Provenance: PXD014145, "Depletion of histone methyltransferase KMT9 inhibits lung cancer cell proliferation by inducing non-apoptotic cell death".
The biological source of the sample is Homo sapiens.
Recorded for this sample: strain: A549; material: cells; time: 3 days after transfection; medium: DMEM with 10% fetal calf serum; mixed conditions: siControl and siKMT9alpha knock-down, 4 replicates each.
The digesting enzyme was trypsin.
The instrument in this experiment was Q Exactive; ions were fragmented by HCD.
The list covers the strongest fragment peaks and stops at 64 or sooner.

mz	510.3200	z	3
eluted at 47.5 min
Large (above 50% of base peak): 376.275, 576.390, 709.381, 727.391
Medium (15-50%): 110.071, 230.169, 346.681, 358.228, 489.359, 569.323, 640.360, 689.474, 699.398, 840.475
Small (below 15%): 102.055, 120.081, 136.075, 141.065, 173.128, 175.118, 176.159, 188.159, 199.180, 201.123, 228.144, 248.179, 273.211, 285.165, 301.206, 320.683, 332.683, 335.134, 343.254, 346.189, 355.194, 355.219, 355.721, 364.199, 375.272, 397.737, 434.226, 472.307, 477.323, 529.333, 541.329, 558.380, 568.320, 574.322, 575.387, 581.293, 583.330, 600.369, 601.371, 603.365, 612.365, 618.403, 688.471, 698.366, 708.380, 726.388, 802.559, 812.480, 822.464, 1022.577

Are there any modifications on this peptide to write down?
Yes. Mods: a TMT 6/10/11-plex tag on the N-terminus and a TMT 6/10/11-plex tag on K11.

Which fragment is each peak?
mz,ion
376.275,y_1+ +K[+229.1629]
489.359,y_2+ +L
576.390,y_3+ +S
689.474,y_4+ +I
802.559,y_5+ +I
301.206,b_1+ +[+229.1629]-A
358.228,b_2+ +G
569.323,b_4+ +PN
640.360,b_5+ +A
727.391,b_6+ +S
840.475,b_7+ +I
558.380,y_3-H2O+
472.307,y_7-NH3++
709.381,b_6-H2O+
822.464,b_7-H2O+
1022.577,b_9-H2O+
273.211,a_1+
541.329,a_4+
612.365,a_5+
699.398,a_6+
812.480,a_7+
173.128,int. SI-CO
201.123,int. SI
230.169,intact tag

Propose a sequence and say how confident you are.
1. [+229.1629]-AGPNASIISLK[+229.1629] - 0.99

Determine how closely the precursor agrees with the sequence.
The mass error is -0.6 ppm, as the calculated m/z is 510.3203.

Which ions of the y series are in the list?
y1, y2, y3, y4 and y5.